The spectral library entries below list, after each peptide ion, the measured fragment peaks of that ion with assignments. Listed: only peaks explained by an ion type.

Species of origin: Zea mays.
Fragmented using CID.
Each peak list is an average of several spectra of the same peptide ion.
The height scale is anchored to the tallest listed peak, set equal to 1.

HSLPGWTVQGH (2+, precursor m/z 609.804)
• m=881.413 i=1.00 y8+
• m=600.787 i=0.31 precursor-H2O++
• m=338.177 i=0.26 b3+
• m=994.495 i=0.22 y9+
• m=1081.536 i=0.21 y10+
• m=784.365 i=0.20 y7+
• m=225.095 i=0.18 b2+
• m=1082.524 i=0.17 y10+ 13C
• m=320.164 i=0.17 b3-H2O+
• m=727.339 i=0.16 y6+
• m=1063.512 i=0.16 b10+
• m=678.324 i=0.15 b6+
• m=878.430 i=0.14 b8+
• m=341.150 i=0.12 y3+
• m=213.095 i=0.11 y2+
• m=532.259 i=0.11 b10++
• m=780.370 i=0.11 b7+ 13C
• m=779.378 i=0.10 b7+
• m=440.215 i=0.10 y4+
• m=523.266 i=0.09 y5-H2O+
• m=324.124 i=0.09 y3-NH3+
• m=1006.501 i=0.09 b9+
• m=669.326 i=0.08 PGWTVQ internal
• m=524.235 i=0.08 y5-NH3+
• m=863.403 i=0.08 y8-H2O+
• m=650.331 i=0.08 a6+
• m=864.390 i=0.08 y8-NH3+
Posterior probability: 0.99

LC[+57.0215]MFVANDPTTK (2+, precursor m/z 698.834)
• m=746.356 i=1.00 y7+
• m=845.426 i=0.90 y8+
• m=992.490 i=0.68 y9+
• m=1123.528 i=0.66 y10+
• m=446.253 i=0.43 y4+
• m=274.117 i=0.37 b2+
• m=675.321 i=0.33 y6+
• m=552.224 i=0.22 b4+
• m=651.287 i=0.21 b5+
• m=405.152 i=0.20 b3+
• m=561.282 i=0.15 y5+
• m=524.232 i=0.15 a4+
• m=623.287 i=0.13 a5+
• m=246.123 i=0.12 a2+
• m=722.321 i=0.11 b6+
• m=642.287 i=0.11 y11++
• m=538.206 i=0.09 C[+57.0215]MFV internal
• m=951.388 i=0.07 b8+
• m=439.137 i=0.06 C[+57.0215]MF internal
• m=406.161 i=0.04 b3+ 13C
Posterior probability: 0.99

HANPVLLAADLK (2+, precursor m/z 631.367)
• m=939.574 i=1.00 y9+
• m=1053.615 i=0.82 y10+
• m=1002.523 i=0.53 b10+
• m=323.140 i=0.42 b3+
• m=305.130 i=0.42 b3-H2O+
• m=745.425 i=0.41 b7+
• m=517.289 i=0.33 y5+
• m=1124.655 i=0.32 y11+
• m=743.454 i=0.30 y7+
• m=519.259 i=0.28 b5+
• m=622.848 i=0.27 precursor-NH3++
• m=816.459 i=0.24 b8+
• m=622.351 i=0.23 precursor-H2O++
• m=209.099 i=0.23 b2+
• m=260.192 i=0.22 y2+
• m=446.253 i=0.20 y4+
• m=887.498 i=0.14 b9+
• m=375.215 i=0.14 y3+
• m=373.216 i=0.12 b7++
• m=842.523 i=0.12 y8+
• m=424.248 i=0.11 NPVL internal
• m=408.731 i=0.10 b8++
• m=1115.601 i=0.10 b11+
• m=491.264 i=0.09 a5+
• m=565.363 i=0.09 PVLLAA internal
• m=494.324 i=0.08 PVLLA internal
• m=423.289 i=0.08 PVLL internal
• m=310.208 i=0.08 PVL internal
• m=717.428 i=0.08 a7+
• m=420.191 i=0.06 b4+
• m=1036.597 i=0.06 y10-NH3+
• m=788.462 i=0.05 a8+
• m=985.498 i=0.05 b10-NH3+
• m=984.505 i=0.05 b10-H2O+
• m=311.165 i=0.05 NPV internal
• m=382.201 i=0.04 ANPV internal
• m=921.561 i=0.04 y9-H2O+
Posterior probability: 0.99

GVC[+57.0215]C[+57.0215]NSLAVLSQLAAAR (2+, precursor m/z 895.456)
• m=716.395 i=1.00 y7+
• m=829.477 i=0.77 y8+
• m=999.581 i=0.69 y10+
• m=928.545 i=0.66 y9+
• m=817.907 i=0.35 y15++ 13C
• m=817.400 i=0.30 y15++
• m=961.407 i=0.29 b9+
• m=862.342 i=0.24 b8+
• m=388.223 i=0.23 y4+
• m=845.320 i=0.22 b8-NH3+
• m=791.305 i=0.21 b7+
• m=1112.668 i=0.20 y11+
• m=661.198 i=0.19 b6-NH3+
• m=629.366 i=0.19 y6+
• m=774.286 i=0.18 b7-NH3+
• m=773.298 i=0.16 b7-H2O+
• m=1199.698 i=0.16 y12+
• m=886.433 i=0.16 precursor-H2O++
• m=591.193 i=0.15 b5+
• m=317.188 i=0.15 y3+
• m=501.306 i=0.15 y5+
• m=678.221 i=0.14 b6+
• m=944.385 i=0.13 b9-NH3+
• m=844.333 i=0.12 b8-H2O+
• m=1313.729 i=0.10 y13+
• m=763.320 i=0.09 a7+
• m=435.099 i=0.09 C[+57.0215]C[+57.0215]N internal
• m=660.214 i=0.09 b6-H2O+
• m=522.129 i=0.09 C[+57.0215]C[+57.0215]NS internal
Posterior probability: 0.99